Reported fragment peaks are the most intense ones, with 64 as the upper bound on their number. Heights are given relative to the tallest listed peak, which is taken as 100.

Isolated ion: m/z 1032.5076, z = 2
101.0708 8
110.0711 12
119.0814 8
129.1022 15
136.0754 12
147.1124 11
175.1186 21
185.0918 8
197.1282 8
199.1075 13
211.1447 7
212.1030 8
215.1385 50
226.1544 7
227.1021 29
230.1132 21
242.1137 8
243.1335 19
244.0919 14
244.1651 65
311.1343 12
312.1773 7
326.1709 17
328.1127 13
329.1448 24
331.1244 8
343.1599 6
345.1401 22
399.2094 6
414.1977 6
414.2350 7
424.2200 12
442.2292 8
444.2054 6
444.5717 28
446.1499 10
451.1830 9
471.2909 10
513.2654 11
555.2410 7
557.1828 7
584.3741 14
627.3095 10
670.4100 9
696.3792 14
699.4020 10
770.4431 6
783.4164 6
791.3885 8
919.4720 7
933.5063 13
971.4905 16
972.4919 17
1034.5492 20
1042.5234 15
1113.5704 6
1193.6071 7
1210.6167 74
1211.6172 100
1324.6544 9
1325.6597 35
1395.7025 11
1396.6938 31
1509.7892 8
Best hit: PEPSGSIANPAASTSPSLSHR selected as M+1
How sure: 0.85
Runners-up: PEPSGSIAN(deam)PAASTSPSLSHR (0.05)
Deamidation and a 13C precursor both add about 1 Da.
Elemental formula: C86H139N27O32
Explained intensity: 50%
Protein match: Microtubule-associated protein 1B (MAP1B, P46821)
Protein's organism: Homo sapiens
Measured neutral mass: 2063.001 Da (M+1 peak)
Peak annotations under the best match:
imm H	110.0711
y1	175.1186
a2	199.1075
int AAS-H2O	212.1030
b2	227.1021
int AAS	230.1132
int PSG	242.1137
y2	312.1773
int PSGS	329.1448
y3	399.2094
int PSGSI	442.2292
int PSGSIA	513.2654
b6	555.2410
y6	696.3792
y7	783.4164
y9	971.4905
y9 M+1	972.4919
y10	1042.5234
y11	1113.5704
y12	1210.6167
y12 M+1	1211.6172
y13	1324.6544
y13 M+1	1325.6597
y14	1395.7025
y14 M+1	1396.6938

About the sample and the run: The sample was prepared from Homo sapiens. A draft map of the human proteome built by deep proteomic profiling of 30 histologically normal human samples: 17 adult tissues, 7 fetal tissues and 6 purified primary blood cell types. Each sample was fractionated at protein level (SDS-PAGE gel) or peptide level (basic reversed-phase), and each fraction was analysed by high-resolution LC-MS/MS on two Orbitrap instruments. Conditions of this sample: clinical group: histologically normal; time: fetal; material: brain; extract: SDS-PAGE gel protein fractionation; method: gel fractionation, LTQ Orbitrap Velos; fraction: 10. Method used for fragmentation: HCD.